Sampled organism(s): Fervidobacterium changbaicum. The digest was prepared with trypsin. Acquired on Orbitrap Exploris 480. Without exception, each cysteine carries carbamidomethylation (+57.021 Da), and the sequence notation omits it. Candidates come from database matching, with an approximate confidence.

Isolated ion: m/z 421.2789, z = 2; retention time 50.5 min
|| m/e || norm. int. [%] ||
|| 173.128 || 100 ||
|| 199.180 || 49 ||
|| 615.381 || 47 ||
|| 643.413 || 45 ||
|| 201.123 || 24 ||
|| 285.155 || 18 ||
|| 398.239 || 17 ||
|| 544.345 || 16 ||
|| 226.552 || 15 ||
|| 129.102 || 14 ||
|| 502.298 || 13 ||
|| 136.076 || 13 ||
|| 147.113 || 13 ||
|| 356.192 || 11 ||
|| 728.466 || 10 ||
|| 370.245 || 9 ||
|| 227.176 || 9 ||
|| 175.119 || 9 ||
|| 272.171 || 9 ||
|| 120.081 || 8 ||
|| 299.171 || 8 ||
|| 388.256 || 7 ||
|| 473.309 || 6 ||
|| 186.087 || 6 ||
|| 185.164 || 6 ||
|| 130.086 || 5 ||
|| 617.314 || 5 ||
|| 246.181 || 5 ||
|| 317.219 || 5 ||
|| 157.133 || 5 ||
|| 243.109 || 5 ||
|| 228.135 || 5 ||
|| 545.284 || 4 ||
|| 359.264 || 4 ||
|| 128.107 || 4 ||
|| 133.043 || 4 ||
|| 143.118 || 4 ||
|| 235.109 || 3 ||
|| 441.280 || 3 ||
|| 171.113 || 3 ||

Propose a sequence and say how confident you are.
LIINAGIK
Conf.: 0.99

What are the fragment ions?
129.102 -> y1-H2O, 130.086 -> y1-NH3, 147.113 -> y1, 199.180 -> a2, 227.176 -> b2, 243.109 -> int NAG, 299.171 -> int INA, 317.219 -> y3, 356.192 -> int INAG, 370.245 -> y4-H2O, 388.256 -> y4, 502.298 -> y5, 615.381 -> y6, 728.466 -> y7

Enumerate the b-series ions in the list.
b2.

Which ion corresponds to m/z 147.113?
m/z 147.113 is due to y1, that is, the last residue (K), charge 1+.

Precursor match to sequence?
From the calculated m/z, 421.2789, an error of 0.0 ppm follows.

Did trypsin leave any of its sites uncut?
No.